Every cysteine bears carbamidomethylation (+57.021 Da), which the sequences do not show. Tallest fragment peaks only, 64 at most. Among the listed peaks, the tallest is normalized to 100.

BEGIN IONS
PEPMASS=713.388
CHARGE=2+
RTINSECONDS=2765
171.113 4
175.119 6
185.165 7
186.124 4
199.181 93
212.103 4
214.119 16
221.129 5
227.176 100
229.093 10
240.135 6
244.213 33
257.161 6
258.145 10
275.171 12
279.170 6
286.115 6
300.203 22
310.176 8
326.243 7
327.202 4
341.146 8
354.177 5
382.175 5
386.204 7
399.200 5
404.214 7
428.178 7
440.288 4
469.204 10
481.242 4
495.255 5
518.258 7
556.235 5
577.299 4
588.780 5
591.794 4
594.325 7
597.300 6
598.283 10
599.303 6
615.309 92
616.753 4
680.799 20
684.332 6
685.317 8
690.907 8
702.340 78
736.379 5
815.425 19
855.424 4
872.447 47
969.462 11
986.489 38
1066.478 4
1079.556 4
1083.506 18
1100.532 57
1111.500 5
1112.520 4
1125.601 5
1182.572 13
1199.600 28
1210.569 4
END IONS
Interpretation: LLVNNGLSPNEQK
P(correct): 0.99
Formula: C61H104N18O21 | Protein's organism: Entamoeba histolytica
Annotation:
y2+	275.171
y3+	404.214
y4+	518.258
y5+	615.309
y6+	702.340
y7+	815.425
y8+	872.447
y9+	986.489
y10+	1100.532
y11+	1199.600
b2+	227.176
b3+	326.243
b4+	440.288
y2-H2O+	257.161
y2-NH3+	258.145
y3-H2O+	386.204
y5-H2O+	597.300
y5-NH3+	598.283
y6-H2O+	684.332
y6-NH3+	685.317
y8-NH3+	855.424
y9-NH3+	969.462
y10-NH3+	1083.506
y11-NH3+	1182.572
y11-NH3++	591.794
b6-NH3+	594.325
a2+	199.181
int(GL)	171.113
int(VN-CO)	186.124
int(PN)	212.103
int(VN)	214.119
int(NN)	229.093
int(NNG)	286.115
int(LVN)	327.202
int(PNE)	341.146
int(NNGL)	399.200
int(SPNE)	428.178
int(PNEQ)	469.204

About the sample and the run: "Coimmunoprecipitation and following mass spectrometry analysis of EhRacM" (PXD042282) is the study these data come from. Taxonomy: Entamoeba histolytica HM-1:IMSS. Recorded for this sample: strain: HM-1:IMSS; material: trophozoites; genotype: HA-EhRacM overexpression; treatment: DSP crosslinking; medium: BIS medium; extract: anti-HA co-immunoprecipitation eluate. Cleavage enzyme: trypsin. The instrument in this experiment was Orbitrap Fusion Lumos.